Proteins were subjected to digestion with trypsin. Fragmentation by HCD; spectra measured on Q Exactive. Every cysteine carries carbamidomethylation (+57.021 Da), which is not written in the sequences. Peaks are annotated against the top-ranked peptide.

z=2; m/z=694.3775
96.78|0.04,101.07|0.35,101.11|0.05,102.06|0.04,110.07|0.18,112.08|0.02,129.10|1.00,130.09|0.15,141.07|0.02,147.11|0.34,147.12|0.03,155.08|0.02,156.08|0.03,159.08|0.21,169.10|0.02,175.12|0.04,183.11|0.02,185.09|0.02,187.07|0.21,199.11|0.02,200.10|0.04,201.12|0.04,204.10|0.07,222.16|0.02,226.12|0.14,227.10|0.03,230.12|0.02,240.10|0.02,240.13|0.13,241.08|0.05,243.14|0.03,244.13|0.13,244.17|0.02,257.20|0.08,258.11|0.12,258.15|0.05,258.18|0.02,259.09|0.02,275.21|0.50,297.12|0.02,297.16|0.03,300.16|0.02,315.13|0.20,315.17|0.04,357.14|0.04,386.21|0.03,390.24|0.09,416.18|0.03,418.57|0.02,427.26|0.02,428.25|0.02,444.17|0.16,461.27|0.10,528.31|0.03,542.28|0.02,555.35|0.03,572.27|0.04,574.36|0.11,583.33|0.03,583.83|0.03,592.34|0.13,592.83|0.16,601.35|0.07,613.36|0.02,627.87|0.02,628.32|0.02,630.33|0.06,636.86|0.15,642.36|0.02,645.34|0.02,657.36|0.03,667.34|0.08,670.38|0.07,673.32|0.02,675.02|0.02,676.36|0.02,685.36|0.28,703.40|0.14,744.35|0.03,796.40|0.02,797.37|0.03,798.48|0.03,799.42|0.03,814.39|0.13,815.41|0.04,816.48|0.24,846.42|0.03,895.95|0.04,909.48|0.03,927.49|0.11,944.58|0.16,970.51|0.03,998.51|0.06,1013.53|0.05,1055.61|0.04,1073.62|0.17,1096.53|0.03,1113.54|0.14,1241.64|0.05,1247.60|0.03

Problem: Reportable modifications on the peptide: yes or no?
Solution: No reportable modification.

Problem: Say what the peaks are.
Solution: {"y1 +K": 147.11, "y2 +K": 275.21, "y3 +D": 390.24, "y4 +A": 461.27, "y5 +L": 574.36, "y6 +E": 703.40, "y7 +L": 816.48, "y8 +K": 944.58, "y9 +E": 1073.62, "y10++ +Q": 601.35, "y11++ +A": 636.86, "b2 +DA": 187.07, "b3 +Q": 315.13, "b4 +E": 444.17, "b5 +K": 572.27, "b6 +L": 685.36, "b7 +E": 814.39, "b8 +L": 927.49, "b9 +A": 998.51, "b10 +D": 1113.54, "b11 +K": 1241.64, "y1-H2O": 129.10, "y1-NH3": 130.09, "y2-H2O": 257.20, "y2-NH3": 258.18, "y7-H2O": 798.48, "y9-H2O": 1055.61, "y9-H2O++": 528.31, "y10-H2O++": 592.34, "y10-NH3++": 592.83, "b3-H2O": 297.12, "b6-H2O": 667.34, "b7-H2O": 796.40, "b7-NH3": 797.37, "b8-H2O": 909.48, "b10-NH3": 1096.53, "a2": 159.08, "a4": 416.18, "internal AQ": 200.10, "internal QE-H2O": 240.10, "internal EK-H2O": 240.13, "internal LE": 243.14, "internal DK": 244.13, "internal QE": 258.11, "internal EK": 258.15, "internal ADK": 315.17, "internal QEK": 386.21, "internal LELA": 427.26, "internal LADK": 428.25, "imm. Q": 101.07, "imm. K": 101.11, "imm. E": 102.06}

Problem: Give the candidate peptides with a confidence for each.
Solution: DAQEKLELADKK
Probability correct: 0.99

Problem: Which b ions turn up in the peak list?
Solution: b2, b3, b4, b5, b6, b7, b8, b9, b10 and b11.

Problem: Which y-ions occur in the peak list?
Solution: y1, y2, y3, y4, y5, y6, y7, y8, y9, y10 and y11.